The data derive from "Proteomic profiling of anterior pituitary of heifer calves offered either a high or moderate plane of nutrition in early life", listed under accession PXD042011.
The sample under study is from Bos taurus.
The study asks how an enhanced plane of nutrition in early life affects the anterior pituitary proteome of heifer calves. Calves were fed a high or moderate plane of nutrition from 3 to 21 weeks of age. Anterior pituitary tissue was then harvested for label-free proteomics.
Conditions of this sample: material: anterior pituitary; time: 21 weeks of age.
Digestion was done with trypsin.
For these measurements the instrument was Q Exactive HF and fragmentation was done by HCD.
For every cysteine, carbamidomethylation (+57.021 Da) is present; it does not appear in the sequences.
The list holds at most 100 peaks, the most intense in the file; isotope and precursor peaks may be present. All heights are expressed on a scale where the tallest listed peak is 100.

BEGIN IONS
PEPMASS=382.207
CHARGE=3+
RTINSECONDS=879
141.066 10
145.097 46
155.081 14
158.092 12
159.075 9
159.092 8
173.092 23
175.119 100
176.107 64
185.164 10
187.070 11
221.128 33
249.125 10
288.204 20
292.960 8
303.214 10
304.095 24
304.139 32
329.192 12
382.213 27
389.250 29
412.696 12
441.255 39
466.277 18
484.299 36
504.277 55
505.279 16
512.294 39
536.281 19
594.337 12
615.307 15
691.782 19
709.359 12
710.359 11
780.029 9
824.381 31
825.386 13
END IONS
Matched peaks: 175.119: y1 +R | 288.204: y2 +L | 389.250: y3 +T | 504.277: y4 +D | 441.255: b4 | 221.128: b4^2+ | 512.294: b5 +A | 158.092: y1-NH3 | 615.307: y5-H2O | 484.299: a5 | 505.279: y4 isotope
Candidate: IRGNAEDTLR
Estimated confidence: very high
Modified residues: none
Molecular formula: C46H81N17O17
Monoisotopic mass: 1143.5996 Da
Bond coverage: 6 of 9
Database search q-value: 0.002
From protein: Plectin (PLEC, A0A3Q1MRS3)
Species: Bos taurus
Precursor neutral mass: 1143.599 Da